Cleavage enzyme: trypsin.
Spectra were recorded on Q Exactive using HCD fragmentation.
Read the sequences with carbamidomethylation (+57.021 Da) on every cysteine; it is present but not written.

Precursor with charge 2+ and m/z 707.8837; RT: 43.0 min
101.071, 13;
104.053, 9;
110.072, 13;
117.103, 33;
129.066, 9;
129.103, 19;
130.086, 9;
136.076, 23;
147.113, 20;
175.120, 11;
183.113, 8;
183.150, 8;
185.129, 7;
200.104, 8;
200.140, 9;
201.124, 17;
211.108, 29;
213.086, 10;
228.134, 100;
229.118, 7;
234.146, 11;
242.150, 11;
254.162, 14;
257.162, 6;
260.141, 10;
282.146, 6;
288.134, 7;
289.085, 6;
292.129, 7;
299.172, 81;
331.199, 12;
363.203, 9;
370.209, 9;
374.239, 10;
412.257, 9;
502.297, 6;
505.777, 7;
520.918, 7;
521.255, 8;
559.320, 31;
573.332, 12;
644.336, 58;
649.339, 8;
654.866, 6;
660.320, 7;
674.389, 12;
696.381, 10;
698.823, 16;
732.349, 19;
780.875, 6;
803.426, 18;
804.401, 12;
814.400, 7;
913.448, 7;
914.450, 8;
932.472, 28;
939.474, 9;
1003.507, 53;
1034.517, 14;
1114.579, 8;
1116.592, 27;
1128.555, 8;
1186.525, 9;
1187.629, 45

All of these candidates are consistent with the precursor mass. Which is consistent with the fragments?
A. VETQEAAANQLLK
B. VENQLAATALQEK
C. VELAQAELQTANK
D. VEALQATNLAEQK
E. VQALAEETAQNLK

Option E: VQALAEETAQNLK. Matches among the b and y ions: 2 for A, 2 for B, 4 for C, 3 for D and 13 for E.

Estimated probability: 0.99
Peaks accounted for: 101.071 [Imm-Q], 129.103 [y1-18], 130.086 [y1-17], 147.113 [y1], 185.129 [internal AL], 200.104 [internal QA], 200.140 [a2], 211.108 [b2-17], 228.134 [b2], 282.146 [b3-17], 299.172 [b3], 374.239 [y3], 412.257 [b4], 502.297 [y4], 573.332 [y5], 649.339 [y12-18^2], 674.389 [y6], 803.426 [y7], 914.450 [y8-18], 932.472 [y8], 1003.507 [y9], 1116.592 [y10], 1187.629 [y11]